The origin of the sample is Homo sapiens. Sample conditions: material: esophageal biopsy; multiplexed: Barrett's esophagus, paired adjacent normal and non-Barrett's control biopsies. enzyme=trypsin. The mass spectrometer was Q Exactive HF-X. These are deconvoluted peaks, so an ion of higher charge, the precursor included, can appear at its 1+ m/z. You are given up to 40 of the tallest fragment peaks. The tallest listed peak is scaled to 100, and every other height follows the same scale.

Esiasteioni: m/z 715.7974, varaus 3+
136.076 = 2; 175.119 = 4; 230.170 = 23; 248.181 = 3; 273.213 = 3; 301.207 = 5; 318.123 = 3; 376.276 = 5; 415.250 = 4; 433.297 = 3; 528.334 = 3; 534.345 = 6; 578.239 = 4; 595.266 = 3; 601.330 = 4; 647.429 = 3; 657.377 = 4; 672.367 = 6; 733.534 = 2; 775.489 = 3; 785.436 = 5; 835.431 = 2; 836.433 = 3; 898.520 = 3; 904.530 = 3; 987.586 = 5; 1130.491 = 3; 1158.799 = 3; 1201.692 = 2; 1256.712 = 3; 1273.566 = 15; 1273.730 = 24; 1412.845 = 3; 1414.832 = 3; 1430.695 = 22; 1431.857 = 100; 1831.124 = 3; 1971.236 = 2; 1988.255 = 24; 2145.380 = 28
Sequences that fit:
1. (tmt)-LK(tmt)GDDLQAIK(tmt)K(tmt): strong, 90%
Modifications: a TMT 6/10/11-plex tag on the N-terminus, a TMT 6/10/11-plex tag on K2, a TMT 6/10/11-plex tag on K10 and a TMT 6/10/11-plex tag on K11
Elemental formula: C86[13C]16H177N19[15N]4O25
Intensity explained: 20%
Bonds covered: 3 of 10
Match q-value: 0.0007
Protein match: Heterogeneous nuclear ribonucleoproteins C1/C2 (HNRNPC, P07910)
Residues: 188-198
Organism: Homo sapiens
Measured neutral mass: 2144.370 Da
Matched peaks: y1 +K(tmt) 376.276, y2 +K(tmt) 733.534, y6 1158.799, b5 987.586, b9 1412.845, prec 2145.380, whole tag 230.170